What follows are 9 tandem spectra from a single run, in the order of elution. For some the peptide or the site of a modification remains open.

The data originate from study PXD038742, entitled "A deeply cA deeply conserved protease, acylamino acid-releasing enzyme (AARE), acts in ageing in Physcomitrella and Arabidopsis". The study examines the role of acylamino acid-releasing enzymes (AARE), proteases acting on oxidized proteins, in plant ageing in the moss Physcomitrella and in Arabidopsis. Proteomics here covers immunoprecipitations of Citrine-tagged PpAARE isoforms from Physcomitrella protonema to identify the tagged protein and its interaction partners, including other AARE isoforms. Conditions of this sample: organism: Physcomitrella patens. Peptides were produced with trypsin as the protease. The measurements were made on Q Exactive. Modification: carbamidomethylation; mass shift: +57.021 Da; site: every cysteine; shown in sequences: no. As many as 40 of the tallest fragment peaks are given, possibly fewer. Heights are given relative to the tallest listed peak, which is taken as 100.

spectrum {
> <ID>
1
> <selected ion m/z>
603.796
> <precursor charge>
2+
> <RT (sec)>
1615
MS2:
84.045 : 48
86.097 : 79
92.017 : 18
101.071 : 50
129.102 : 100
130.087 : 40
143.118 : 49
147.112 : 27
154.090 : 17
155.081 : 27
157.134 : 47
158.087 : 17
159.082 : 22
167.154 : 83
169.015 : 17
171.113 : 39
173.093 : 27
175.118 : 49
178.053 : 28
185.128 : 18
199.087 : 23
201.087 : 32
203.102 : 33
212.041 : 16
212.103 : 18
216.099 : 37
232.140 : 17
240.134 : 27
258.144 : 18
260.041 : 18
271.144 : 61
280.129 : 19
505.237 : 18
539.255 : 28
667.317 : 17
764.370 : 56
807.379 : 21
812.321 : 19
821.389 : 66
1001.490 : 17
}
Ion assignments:
86.097,immonium L/I
821.389,y9+
764.370,y8+
101.071,immonium Q
143.118,a2+
175.118,y1+
84.045,immonium Q-NH3
171.113,b2+
539.255,y5+
240.134,b3-H2O+
258.144,b3+
212.103,internal-GPG
667.317,y7+
Hits:
1. GLSQGPGAGGYSR [almost certain, 98%]
Modified residues: none | Share of listed intensity explained: 40% | Backbone bonds with an ion: 7 of 12 | Observed mass: 1205.577 Da

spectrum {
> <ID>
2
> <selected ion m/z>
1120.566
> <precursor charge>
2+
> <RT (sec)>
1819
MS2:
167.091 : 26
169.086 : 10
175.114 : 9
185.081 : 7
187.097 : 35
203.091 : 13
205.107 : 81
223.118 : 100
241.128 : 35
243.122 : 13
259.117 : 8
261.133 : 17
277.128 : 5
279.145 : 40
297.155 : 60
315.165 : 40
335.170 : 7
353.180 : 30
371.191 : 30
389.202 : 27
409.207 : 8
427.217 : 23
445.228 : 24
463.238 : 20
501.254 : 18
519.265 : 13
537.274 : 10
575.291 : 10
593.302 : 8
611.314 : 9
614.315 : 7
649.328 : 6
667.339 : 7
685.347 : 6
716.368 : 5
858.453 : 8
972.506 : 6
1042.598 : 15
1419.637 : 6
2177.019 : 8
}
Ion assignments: nothing assigned
Hits: no peptide assigned
Observed mass: 2239.117 Da

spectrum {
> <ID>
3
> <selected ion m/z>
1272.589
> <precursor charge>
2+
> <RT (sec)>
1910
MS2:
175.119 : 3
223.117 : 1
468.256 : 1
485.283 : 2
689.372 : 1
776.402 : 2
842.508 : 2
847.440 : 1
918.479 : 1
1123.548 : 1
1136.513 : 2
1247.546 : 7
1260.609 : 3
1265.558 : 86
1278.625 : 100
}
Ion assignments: nothing assigned
Hits: none found
Observed mass: 2543.163 Da

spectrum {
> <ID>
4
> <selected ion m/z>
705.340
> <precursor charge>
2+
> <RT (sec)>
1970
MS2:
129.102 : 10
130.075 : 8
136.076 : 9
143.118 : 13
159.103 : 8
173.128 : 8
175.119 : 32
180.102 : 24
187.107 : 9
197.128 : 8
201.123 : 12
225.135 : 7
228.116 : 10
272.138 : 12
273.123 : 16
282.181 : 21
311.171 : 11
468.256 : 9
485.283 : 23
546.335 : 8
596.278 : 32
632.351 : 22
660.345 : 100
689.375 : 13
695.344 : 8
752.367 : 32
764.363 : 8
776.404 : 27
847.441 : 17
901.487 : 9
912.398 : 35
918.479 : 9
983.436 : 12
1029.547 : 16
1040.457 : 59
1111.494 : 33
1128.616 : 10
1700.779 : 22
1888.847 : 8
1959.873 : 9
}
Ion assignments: nothing assigned
Hits: no peptide assigned
Observed mass: 1408.665 Da
Part of the spectrum fits: VSLAGACGVGGYGSR, 2+, precursor 705.84. Ions: y1+ 175.119, b2+ 187.107, y6+ 596.278, y7+ 695.344, y8+ 752.367, y9+ 912.398, y10+ 983.436, y11+ 1040.457, y12+ 1111.494

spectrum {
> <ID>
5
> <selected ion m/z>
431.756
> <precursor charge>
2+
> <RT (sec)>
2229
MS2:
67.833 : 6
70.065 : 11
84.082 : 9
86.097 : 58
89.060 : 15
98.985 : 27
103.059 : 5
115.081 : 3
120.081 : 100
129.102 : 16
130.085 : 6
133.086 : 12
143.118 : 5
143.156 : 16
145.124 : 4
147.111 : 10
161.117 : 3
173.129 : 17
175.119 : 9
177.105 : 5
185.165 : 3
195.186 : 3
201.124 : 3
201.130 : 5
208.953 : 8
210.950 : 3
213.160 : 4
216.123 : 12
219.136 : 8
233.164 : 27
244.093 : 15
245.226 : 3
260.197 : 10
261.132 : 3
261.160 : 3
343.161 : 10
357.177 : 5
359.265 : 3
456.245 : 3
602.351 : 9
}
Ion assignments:
120.081,immonium F
86.097,immonium L/I
233.164,a2+
129.102,y1-H2O+
244.093,internal-DQ
343.161,internal-DQV
260.197,y2+
147.111,y1+
84.082,immonium K-NH3
602.351,y5+
130.085,y1-NH3+
357.177,internal-LDQ
213.160,internal-VL
456.245,internal-LDQV
185.165,internal-VL-CO
261.160,b2+
359.265,y3+
Hits:
1. FLDQVLK [less likely, 30%]
Observed mass: 861.497 Da

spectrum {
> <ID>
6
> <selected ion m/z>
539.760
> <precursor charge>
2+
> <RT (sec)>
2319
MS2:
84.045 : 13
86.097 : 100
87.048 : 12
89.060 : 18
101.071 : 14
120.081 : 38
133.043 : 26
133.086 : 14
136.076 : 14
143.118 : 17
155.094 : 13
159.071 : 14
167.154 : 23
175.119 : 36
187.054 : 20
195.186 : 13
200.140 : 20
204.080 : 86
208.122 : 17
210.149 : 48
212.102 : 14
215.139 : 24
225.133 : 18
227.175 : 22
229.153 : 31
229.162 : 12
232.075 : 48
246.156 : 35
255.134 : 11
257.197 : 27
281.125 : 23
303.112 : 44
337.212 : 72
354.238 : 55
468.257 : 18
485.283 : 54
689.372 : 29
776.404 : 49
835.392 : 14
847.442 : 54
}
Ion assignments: nothing assigned
Hits: no confident match
Observed mass: 1077.505 Da

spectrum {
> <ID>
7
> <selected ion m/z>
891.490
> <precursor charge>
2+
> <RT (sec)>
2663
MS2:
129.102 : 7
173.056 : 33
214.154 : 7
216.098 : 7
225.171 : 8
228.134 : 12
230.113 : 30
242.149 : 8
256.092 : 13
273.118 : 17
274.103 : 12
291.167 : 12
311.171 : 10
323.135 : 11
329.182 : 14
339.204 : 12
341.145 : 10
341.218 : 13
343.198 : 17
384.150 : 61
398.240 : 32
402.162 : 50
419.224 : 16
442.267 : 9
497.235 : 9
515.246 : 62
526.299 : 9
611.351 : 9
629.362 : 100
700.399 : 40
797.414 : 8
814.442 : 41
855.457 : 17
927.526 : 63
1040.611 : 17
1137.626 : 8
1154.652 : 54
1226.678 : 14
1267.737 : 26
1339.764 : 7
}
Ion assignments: nothing assigned
Hits: no peptide assigned
Observed mass: 1780.965 Da
Part of the spectrum fits: ISQIIGPVLDVTFPPGK, 2+, precursor 891.01. Ions: b3+ 329.182, y4+ 398.240, b4+ 442.267, y12+ 1226.678, y13+ 1339.764

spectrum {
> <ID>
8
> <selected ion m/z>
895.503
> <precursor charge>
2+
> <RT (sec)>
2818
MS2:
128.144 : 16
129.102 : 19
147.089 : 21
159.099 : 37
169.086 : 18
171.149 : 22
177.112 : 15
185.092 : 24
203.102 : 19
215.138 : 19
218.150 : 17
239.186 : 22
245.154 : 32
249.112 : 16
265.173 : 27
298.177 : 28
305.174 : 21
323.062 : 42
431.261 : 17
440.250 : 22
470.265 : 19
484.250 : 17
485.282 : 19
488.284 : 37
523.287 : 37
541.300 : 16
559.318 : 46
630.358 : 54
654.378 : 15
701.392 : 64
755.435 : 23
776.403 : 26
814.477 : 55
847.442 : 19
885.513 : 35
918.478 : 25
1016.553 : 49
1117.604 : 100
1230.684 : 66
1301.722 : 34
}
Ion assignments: nothing assigned
Hits: no peptide assigned
Observed mass: 1788.991 Da

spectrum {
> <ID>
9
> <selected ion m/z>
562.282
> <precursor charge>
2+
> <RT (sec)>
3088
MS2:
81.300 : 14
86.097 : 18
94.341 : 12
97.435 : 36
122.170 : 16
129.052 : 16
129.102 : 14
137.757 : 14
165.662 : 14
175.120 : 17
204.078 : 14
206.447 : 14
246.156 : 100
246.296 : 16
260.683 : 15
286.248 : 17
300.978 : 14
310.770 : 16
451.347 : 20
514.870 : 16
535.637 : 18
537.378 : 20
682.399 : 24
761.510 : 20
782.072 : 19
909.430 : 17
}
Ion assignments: nothing assigned
Hits: not identified
Observed mass: 1122.549 Da